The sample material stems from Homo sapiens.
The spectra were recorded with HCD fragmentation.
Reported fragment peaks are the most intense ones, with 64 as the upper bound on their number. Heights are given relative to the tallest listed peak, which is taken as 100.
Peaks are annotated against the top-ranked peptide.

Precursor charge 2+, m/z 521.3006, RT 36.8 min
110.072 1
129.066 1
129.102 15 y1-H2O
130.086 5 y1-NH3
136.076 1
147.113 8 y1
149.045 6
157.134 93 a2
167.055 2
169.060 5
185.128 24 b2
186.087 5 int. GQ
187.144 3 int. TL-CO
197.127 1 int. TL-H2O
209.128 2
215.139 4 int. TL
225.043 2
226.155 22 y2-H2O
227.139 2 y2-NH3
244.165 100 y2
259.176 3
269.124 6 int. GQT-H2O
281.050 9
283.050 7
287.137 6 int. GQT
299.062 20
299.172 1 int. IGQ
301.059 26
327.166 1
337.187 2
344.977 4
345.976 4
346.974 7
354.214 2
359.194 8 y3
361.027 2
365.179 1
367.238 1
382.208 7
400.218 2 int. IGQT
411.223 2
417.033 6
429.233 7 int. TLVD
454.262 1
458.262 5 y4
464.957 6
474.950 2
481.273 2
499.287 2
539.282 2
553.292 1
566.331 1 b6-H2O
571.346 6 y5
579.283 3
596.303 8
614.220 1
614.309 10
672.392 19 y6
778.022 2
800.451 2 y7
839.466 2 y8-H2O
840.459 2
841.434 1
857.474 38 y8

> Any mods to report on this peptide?
No.

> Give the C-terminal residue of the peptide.
Lysine (K)

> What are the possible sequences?
  AIGQTLVDPK - 0.99

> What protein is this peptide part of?
Deoxyhypusine hydroxylase (DOHH, Q9BU89), residues 9 to 18.

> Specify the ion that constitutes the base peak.
m/z 244.165 is identified as y2, representing the last 2 residues (PK), charge 1+.

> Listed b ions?
b2.

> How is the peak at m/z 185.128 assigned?
It is b2 at m/z 185.128: the first 2 residues (AI), charge 1+.